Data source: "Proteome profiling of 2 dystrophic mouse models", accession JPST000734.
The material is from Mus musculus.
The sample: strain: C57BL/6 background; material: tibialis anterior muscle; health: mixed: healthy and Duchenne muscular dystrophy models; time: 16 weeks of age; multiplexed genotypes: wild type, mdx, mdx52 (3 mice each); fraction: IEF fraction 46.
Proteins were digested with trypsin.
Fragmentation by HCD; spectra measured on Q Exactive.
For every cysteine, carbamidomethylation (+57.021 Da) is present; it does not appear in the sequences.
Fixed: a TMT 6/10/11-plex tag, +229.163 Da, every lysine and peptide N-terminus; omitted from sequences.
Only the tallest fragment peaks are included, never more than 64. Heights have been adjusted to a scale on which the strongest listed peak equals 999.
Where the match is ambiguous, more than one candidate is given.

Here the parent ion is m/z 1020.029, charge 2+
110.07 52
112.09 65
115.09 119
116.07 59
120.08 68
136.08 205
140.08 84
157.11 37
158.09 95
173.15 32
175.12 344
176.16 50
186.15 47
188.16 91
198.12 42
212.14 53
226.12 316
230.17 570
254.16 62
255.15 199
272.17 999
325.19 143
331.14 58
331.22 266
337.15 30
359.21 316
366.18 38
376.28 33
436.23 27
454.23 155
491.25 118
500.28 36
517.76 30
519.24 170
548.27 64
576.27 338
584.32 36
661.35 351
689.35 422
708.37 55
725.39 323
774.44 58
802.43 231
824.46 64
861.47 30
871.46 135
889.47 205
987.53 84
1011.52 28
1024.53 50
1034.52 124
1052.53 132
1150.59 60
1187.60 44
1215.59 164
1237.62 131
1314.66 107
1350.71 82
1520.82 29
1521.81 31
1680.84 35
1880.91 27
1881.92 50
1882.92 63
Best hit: ECGLLSYYVPQVEPR
Confidence: confident
Competing matches: none in contention
Chemical formula: C89[13C]4H144N21[15N]O27S | Matched intensity: 88% | Bond coverage: 12 of 14 | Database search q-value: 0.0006 | Protein match: Small ribosomal subunit protein mS40 (Mrps18b, Q99N84) | Organism: Mus musculus | Measured neutral mass: 2038.043 Da | Order not fixed by the main ion series: P10-Q11, V12-E13
Ions assigned: imm R-NH3 = 112.09, imm Y = 136.08, y1-H2O = 157.11, y1-NH3 = 158.09, y1 = 175.12, internal PQ-CO = 198.12, internal PQ = 226.12, cleaved tag = 230.17, y2-H2O = 254.16, y2-NH3 = 255.15, y2 = 272.17, internal VPQ = 325.19, internal CGL = 331.14, a1 = 331.22, b1 = 359.21, internal PQVE = 454.23, a2 = 491.25, y4 = 500.28, b2 = 519.24, a3 = 548.27, b3 = 576.27, a4 = 661.35, b4 = 689.35, y6-NH3 = 708.37, y6 = 725.39, a5 = 774.44, b5 = 802.43, y7 = 824.46, a6 = 861.47, b6-H2O = 871.46, b6 = 889.47, y8 = 987.53, p-NH3 2+ = 1011.52, a7 = 1024.53, b7-H2O = 1034.52, b7 = 1052.53, y9 = 1150.59, a8 = 1187.60, b8 = 1215.59, y10 = 1237.62, b9 = 1314.66, y11 = 1350.71, y13 = 1520.82, y13 M+1 = 1521.81, y14 = 1680.84